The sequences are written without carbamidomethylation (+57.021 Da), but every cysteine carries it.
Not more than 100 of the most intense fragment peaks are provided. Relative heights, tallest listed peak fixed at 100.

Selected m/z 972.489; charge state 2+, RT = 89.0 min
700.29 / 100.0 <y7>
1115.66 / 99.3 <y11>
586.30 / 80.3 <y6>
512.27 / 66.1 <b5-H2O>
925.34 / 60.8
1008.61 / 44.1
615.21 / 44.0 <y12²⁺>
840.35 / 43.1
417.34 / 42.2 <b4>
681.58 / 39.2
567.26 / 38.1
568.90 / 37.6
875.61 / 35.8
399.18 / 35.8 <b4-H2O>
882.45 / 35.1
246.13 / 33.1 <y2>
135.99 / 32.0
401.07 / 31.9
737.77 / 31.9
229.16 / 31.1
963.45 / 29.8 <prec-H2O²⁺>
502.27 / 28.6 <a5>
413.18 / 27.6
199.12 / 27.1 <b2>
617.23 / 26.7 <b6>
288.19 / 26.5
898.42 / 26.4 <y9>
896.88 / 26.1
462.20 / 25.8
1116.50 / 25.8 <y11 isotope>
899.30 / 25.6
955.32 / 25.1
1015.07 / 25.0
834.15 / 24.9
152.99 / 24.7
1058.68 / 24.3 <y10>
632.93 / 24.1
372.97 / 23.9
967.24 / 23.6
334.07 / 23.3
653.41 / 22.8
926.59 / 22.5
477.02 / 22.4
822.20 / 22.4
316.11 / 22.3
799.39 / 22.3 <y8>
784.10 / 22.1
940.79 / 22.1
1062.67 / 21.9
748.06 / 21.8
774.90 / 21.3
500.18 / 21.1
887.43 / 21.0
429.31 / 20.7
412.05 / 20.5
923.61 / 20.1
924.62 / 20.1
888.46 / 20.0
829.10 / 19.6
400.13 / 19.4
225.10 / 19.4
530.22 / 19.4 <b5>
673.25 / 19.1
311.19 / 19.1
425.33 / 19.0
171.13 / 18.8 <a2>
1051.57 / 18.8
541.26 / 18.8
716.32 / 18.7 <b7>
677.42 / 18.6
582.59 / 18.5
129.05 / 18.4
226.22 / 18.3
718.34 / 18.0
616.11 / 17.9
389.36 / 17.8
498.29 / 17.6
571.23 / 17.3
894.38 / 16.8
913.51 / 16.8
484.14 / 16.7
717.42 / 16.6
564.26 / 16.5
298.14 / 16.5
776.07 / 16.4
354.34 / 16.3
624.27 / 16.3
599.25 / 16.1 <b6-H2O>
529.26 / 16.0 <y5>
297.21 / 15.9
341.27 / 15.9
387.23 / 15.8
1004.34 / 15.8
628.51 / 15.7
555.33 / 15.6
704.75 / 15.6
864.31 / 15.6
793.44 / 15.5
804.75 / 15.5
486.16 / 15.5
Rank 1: TPMSLSVLGCVVNGPGEAR
Certainty: confident, 99%
Bonds covered: 13 of 18 | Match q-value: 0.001 | Source protein: Flavodoxin-dependent (E)-4-hydroxy-3-methylbut-2-enyl-diphosphate synthase (ispG, A0ABU5LV45) | Residues: 298-316 | Observed mass: 1942.963 Da | Stretches of unproven order: T1-P2, M3-S4, P15-E17, A18-R19

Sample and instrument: Species in the dataset: Rhizobium sp. Leaf68 and Sphingomonas sp. Leaf257. The digesting enzyme was trypsin. Acquisition: HCD on Orbitrap Fusion. Expect fragment mass errors of up to 0.5 m/z.